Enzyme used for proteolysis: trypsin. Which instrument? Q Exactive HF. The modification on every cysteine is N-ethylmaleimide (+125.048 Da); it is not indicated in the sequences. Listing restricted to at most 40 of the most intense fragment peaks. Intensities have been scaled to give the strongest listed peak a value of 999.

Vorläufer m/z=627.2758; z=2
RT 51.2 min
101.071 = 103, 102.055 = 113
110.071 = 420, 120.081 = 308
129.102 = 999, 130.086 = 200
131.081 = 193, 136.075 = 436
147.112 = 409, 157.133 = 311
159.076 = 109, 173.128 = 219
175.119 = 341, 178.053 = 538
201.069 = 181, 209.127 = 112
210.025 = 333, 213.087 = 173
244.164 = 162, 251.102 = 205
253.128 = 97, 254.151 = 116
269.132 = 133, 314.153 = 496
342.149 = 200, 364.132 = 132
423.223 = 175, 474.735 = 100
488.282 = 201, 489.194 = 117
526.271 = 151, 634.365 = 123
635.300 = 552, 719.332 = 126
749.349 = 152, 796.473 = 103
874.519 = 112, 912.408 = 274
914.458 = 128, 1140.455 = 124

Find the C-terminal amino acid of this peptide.
Lysine, symbol K.

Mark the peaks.
129.10 y1-H2O, 635.30 y5, 314.15 a2, 136.08 immonium Y, 147.11 y1, 120.08 immonium F, 912.41 y7, 342.15 b2, 130.09 y1-NH3, 423.22 y3, 749.35 y6, 1140.46 y8, 489.19 internal-PDFE, 102.06 immonium E

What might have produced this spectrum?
{"LCYNPDFEK": 0.90}

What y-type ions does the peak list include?
y1, y3, y5, y6, y7 and y8.